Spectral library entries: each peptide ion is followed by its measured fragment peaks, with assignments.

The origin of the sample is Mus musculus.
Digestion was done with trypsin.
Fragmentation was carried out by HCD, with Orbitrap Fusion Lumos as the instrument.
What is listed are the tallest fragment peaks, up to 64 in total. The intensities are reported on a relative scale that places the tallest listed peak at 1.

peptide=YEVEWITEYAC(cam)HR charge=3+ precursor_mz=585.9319
```text
	120.08 | 0.16
	129.10 | 0.22
	130.06 | 0.05
	130.09 | 0.05
	136.07 | 1.00 "immonium Y"
	146.12 | 0.94
	147.11 | 0.10
	159.09 | 0.27 "immonium W"
	169.13 | 0.04
	171.11 | 0.05
	172.99 | 0.04
	173.50 | 0.54
	175.12 | 0.15 "y1"
	179.04 | 0.08
	185.16 | 0.08
	199.18 | 0.07
	201.12 | 0.19 "int EV-CO"
	202.09 | 0.09
	207.11 | 0.05
	210.02 | 0.10
	217.13 | 0.04
	223.10 | 0.05
	229.12 | 0.14 "int EV"
	249.02 | 0.06
	251.15 | 0.05
	255.15 | 0.05
	265.12 | 0.55 "a2"
	272.17 | 0.11
	293.11 | 0.42 "b2"
	298.12 | 0.07 "int EW-H2O"
	312.18 | 0.04 "y2"
	316.13 | 0.06 "int EW"
	318.76 | 0.05
	325.08 | 0.08
	328.25 | 0.05
	346.21 | 0.04
	353.66 | 0.05 "y5²⁺"
	358.16 | 0.06 "int EVE"
	383.12 | 0.10
	401.22 | 0.05 "int WIT"
	415.20 | 0.13 "int VEW"
	454.79 | 0.05
	468.70 | 0.14 "y7²⁺"
	472.21 | 0.13 "y3"
	543.25 | 0.29 "y4"
	618.28 | 0.11 "y9²⁺"
	618.79 | 0.12 "y9²⁺+i"
	628.34 | 0.10
	646.35 | 0.12
	656.34 | 0.18
	682.39 | 0.06
	683.80 | 0.05
	706.31 | 0.36 "y5"
	708.30 | 0.07
	755.41 | 0.07
	759.43 | 0.06
	835.36 | 0.21 "y6"
	841.48 | 0.07
	883.46 | 0.08
	884.49 | 0.07
	936.40 | 0.68 "y7"
	946.49 | 0.06
	1049.48 | 0.24 "y8"
	1235.57 | 0.08 "y9"
```
Estimated probability: 99%

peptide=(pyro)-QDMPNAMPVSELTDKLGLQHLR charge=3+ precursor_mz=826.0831
```text
	120.08 | 0.05
	129.10 | 0.03
	136.07 | 0.04
	167.08 | 0.05
	169.13 | 0.03
	173.48 | 0.13
	173.50 | 0.13
	175.12 | 0.05 "y1"
	184.11 | 0.02 "int PN-CO"
	204.13 | 0.03
	212.10 | 0.24 "int PN"
	283.14 | 0.21 "int PNA"
	300.12 | 0.05
	318.13 | 0.05
	321.15 | 0.07
	365.15 | 0.04
	386.19 | 0.04
	413.20 | 0.05 "int PVSE"
	414.18 | 0.08 "int MPNA"
	425.26 | 0.04 "y3"
	431.21 | 0.04
	512.21 | 0.04
	519.26 | 0.04
	526.29 | 0.03 "int PVSEL"
	553.32 | 0.03 "y4"
	569.20 | 0.11 "b5"
	632.34 | 0.03
	640.24 | 0.45 "b6"
	642.24 | 0.05
	701.71 | 0.03
	707.05 | 0.05 "y19³⁺"
	707.38 | 0.17
	711.88 | 0.05
	712.41 | 0.04
	723.43 | 0.17 "y6"
	755.42 | 0.09 "y13²⁺"
	755.92 | 0.12 "y13²⁺+i"
	787.42 | 0.03
	805.45 | 0.07
	836.50 | 0.11 "y7"
	844.98 | 0.05 "y15-NH3²⁺"
	853.48 | 1.00 "y15²⁺"
	919.00 | 0.19 "y16²⁺"
	919.51 | 0.36 "y16²⁺+i"
	947.49 | 0.06
	953.52 | 0.03
	954.52 | 0.16 "y17²⁺"
	964.60 | 0.08 "y8"
	983.56 | 0.03
	987.53 | 0.06
	1011.53 | 0.10 "y18²⁺"
	1012.05 | 0.15
	1039.53 | 0.05
	1040.55 | 0.11
	1057.53 | 0.04
	1060.07 | 0.06 "y19²⁺"
	1060.57 | 0.10 "y19²⁺+i"
	1075.55 | 0.04
	1079.63 | 0.04 "y9"
	1080.61 | 0.03
	1139.63 | 0.05
	1180.67 | 0.07 "y10"
	1222.61 | 0.07
	1450.70 | 0.04
```
Estimated probability: 99%

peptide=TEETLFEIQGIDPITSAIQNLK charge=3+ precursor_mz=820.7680
```text
	121.38 | 0.06
	155.07 | 0.13
	173.48 | 0.34
	173.50 | 0.86
	183.15 | 0.19 "int PI-CO"
	183.70 | 0.08
	186.09 | 0.07 "int QG"
	199.18 | 0.09
	210.02 | 0.11
	211.14 | 0.12 "int PI"
	213.08 | 0.13 "b2-H2O"
	231.10 | 0.18 "b2"
	252.03 | 0.12
	312.19 | 0.12 "int PIT"
	391.94 | 0.09
	427.23 | 0.08
	428.16 | 0.10
	428.27 | 0.15
	429.26 | 0.19
	443.18 | 0.16 "b4-H2O"
	461.19 | 0.09 "b4"
	467.63 | 0.09
	480.32 | 0.19
	485.27 | 0.13 "y4-NH3"
	500.26 | 0.12
	502.30 | 0.14 "y4"
	542.82 | 0.18 "y10²⁺"
	547.37 | 0.10
	556.26 | 0.17 "b5-H2O"
	574.28 | 0.11 "b5"
	593.40 | 0.21
	600.32 | 0.10 "y11²⁺"
	615.38 | 0.22 "y5"
	686.41 | 0.26 "y6"
	693.01 | 0.09
	703.33 | 0.16 "b6-H2O"
	721.35 | 0.12 "b6"
	739.91 | 0.19
	773.45 | 0.30 "y7"
	785.49 | 0.21
	850.39 | 0.12 "b7"
	874.50 | 1.00 "y8"
	884.56 | 0.38
	886.44 | 0.14
	963.46 | 0.11 "b8"
	983.62 | 0.14
	1084.64 | 0.57 "y10"
	1199.67 | 0.29 "y11"
	1378.77 | 0.11
```
Estimated probability: 99%

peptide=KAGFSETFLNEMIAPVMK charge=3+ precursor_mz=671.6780
```text
	120.08 | 0.31 "b3-H2O²⁺"
	124.58 | 0.05
	129.10 | 0.18 "y1-H2O"
	130.09 | 0.05 "y1-NH3"
	136.08 | 0.10
	143.31 | 0.06
	147.08 | 0.05
	147.11 | 0.13 "y1"
	148.24 | 0.06
	159.09 | 0.06
	169.13 | 0.08
	172.07 | 0.06
	173.49 | 1.00
	173.51 | 0.13
	178.05 | 0.14
	197.13 | 0.09
	199.18 | 0.13
	201.12 | 0.06
	210.02 | 0.53
	227.18 | 0.10
	228.14 | 0.09
	244.09 | 0.16
	268.16 | 0.10 "int APV"
	278.16 | 0.12 "y2"
	341.11 | 0.30
	378.19 | 0.08
	460.15 | 0.12
	474.27 | 0.36 "y4"
	545.31 | 0.39 "y5"
	605.94 | 0.08
	612.80 | 0.08 "b11²⁺"
	613.30 | 0.14
	632.34 | 0.21
	633.33 | 0.08
	640.78 | 0.08
	658.40 | 0.32 "y6"
	717.91 | 0.09
	721.34 | 0.09 "b7"
	731.42 | 0.17
	789.43 | 0.17 "y7"
	838.43 | 0.18
	840.42 | 0.10 "a8"
	844.49 | 0.12
	868.42 | 0.30 "b8"
	906.44 | 0.08
	907.88 | 0.10
	918.49 | 0.10 "y8"
	981.49 | 0.13 "b9"
	982.52 | 0.10
	1009.53 | 0.09
	1032.52 | 0.13 "y9"
	1095.58 | 0.09
	1115.64 | 0.10
```
Estimated probability: 99%